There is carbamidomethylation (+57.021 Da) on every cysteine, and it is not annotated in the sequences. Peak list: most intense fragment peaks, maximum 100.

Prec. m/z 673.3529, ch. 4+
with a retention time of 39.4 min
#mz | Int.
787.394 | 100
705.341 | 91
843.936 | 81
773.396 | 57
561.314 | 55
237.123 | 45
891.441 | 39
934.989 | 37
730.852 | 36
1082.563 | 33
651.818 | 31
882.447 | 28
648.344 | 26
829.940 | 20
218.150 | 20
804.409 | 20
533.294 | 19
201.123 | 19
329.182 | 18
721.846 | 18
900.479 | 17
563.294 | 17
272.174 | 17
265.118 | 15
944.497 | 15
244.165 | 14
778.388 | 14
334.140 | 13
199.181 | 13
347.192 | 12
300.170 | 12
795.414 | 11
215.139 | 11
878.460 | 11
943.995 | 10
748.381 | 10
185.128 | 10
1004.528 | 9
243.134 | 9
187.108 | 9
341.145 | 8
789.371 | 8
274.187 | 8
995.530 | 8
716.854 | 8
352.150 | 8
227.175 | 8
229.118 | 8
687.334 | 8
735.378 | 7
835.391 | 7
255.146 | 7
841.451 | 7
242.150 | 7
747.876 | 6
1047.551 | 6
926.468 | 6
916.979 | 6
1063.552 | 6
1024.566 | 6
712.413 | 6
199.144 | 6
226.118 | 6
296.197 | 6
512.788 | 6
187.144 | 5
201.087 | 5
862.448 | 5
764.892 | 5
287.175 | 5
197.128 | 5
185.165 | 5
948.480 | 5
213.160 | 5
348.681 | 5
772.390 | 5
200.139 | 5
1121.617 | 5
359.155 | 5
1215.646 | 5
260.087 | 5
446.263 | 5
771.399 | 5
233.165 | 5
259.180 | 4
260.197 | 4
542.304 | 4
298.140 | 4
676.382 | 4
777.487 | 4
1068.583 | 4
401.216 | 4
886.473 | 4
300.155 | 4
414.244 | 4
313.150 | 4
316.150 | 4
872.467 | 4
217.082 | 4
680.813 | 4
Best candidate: TSELSRDRIEDASLILSVGDSVEAK (99%)
Modifications: none
Monoisotopic mass: 2689.3770 Da
Precursor error: +2.0 ppm
Organism: Aliivibrio salmonicida
Neutral mass: 2689.382 Da
Marked peaks:
787.394	b14²⁺
705.341	y7
843.936	b15²⁺
891.441	y9
934.989	b17-H2O²⁺
730.852	b13²⁺
651.818	b11²⁺
218.150	y2
804.409	y8
533.294	y5
201.123	y2-NH3
329.182	y3-H2O
721.846	b13-H2O²⁺
900.479	b16²⁺
944.497	b17²⁺ M+1
778.388	b14-H2O²⁺
199.181	LI-CO internal
347.192	y3
215.139	EL-CO internal
943.995	b17²⁺
1004.528	y10
243.134	EL internal
187.108	SV internal
789.371	b7
227.175	LI internal
229.118	VE internal
687.334	b12²⁺
201.087	EA internal
200.139	y2-H2O
359.155	SVGD internal
260.087	GDS internal
446.263	y4
300.155	VEA internal
316.150	y6-NH3²⁺
217.082	SE internal

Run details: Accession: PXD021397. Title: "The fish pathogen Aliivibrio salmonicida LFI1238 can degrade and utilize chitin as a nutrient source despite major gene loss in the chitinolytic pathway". This one is from Aliivibrio salmonicida LFI1238. Peptides were generated by digestion with trypsin. These are HCD spectra acquired on Q Exactive.